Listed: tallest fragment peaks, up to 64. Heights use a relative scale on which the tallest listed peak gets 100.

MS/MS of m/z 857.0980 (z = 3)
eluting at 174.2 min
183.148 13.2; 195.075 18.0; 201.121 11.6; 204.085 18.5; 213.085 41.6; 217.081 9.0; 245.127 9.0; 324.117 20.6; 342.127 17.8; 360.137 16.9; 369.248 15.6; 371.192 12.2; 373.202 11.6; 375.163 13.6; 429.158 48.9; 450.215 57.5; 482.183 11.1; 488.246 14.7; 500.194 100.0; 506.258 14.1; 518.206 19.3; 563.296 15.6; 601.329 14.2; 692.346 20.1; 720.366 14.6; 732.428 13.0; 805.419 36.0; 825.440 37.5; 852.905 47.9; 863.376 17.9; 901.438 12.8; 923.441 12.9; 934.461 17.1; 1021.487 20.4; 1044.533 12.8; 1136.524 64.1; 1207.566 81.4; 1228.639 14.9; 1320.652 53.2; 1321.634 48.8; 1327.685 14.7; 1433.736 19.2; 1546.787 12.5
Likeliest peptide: [+42.0106]-STESALSYAALILADSEIEISSEK
Confidence: 90%
Could also be: n/a
Modified residues: acetylation on the N-terminus | Theoretical neutral mass: 2568.2694 Da | Error: +1.1 ppm | Share of listed intensity explained: 63% | Bonds covered: 12 of 23 | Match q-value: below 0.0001 | Protein's organism: Saccharomyces cerevisiae | Observed mass: 2568.272 Da | Order taken from the database: S1-E3, S4-A5, L6-A10, S21-K24
Peaks accounted for: b5-H2O (500.194) | y11 (1207.566) | y10 (1136.524) | y4 (450.215) | y12 (1320.652) | b4-H2O (429.158) | b2-H2O (213.085) | y7 (805.419) | y9 (1021.487) | y6 (692.346) | b5 (518.206) | b14 (1433.736) | b8-H2O (863.376) | b3-H2O (342.127) | y8 (934.461) | b3 (360.137) | int AALI (369.248) | y5 (563.296) | y14 (1546.787) | int LS (201.121) | int ES (217.081)

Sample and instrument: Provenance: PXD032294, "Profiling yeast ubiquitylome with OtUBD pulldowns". The sample analysed here came from Saccharomyces cerevisiae. Sample conditions: material: whole cell lysate, affinity pulldown eluate; medium: YPD; time: mid-exponential phase. Enzyme: trypsin. Spectra from Q Exactive.